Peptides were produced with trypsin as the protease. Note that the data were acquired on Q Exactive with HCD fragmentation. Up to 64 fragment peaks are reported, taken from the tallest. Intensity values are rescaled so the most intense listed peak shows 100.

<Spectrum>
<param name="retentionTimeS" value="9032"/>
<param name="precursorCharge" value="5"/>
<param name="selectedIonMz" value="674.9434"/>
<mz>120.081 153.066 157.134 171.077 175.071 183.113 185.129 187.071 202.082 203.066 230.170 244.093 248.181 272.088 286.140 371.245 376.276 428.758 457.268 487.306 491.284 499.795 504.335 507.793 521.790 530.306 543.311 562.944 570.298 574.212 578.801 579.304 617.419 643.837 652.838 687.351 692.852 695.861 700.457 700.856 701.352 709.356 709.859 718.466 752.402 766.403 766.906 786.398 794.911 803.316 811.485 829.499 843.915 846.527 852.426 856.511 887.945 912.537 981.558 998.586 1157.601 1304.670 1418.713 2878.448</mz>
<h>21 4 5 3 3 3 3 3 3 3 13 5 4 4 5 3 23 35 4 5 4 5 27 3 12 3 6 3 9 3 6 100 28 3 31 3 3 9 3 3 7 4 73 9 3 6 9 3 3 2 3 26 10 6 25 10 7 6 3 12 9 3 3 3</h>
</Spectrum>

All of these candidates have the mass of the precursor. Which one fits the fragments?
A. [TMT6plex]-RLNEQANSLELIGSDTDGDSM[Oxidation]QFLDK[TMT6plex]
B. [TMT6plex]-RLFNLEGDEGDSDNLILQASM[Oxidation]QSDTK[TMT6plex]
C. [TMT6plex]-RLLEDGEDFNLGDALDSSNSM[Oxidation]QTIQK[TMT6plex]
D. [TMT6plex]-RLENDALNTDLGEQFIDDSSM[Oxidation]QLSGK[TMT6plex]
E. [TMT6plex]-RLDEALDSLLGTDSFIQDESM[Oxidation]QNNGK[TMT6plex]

C

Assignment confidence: 99%
Labelled peaks:
mz,ion
120.081,imm. F
157.134,AL-CO internal
175.071,SS internal
185.129,AL internal
187.071,GE internal
202.082,SN internal
203.066,DS internal
230.170,cleaved tag
244.093,GDA internal
286.140,LGD internal
371.245,b4++
376.276,y1+
428.758,b5++
457.268,b6++
487.306,y2-NH3+
504.335,y2+
521.790,b7++
570.298,b8-H2O++
579.304,b8++
617.419,y3+
643.837,b9-H2O++
652.838,b9++
700.457,y4-H2O+
700.856,b10-H2O++
701.352,b10-NH3++
709.859,b10++
718.466,y4+
766.403,b11++
766.906,b11++ isotope
786.398,b12-NH3++
794.911,b12++
829.499,y5-NH3+
843.915,b13-NH3++
846.527,y5+
852.426,b13++
856.511,b5+
887.945,b14++
1157.601,b8+
1304.670,b9+
1418.713,b10+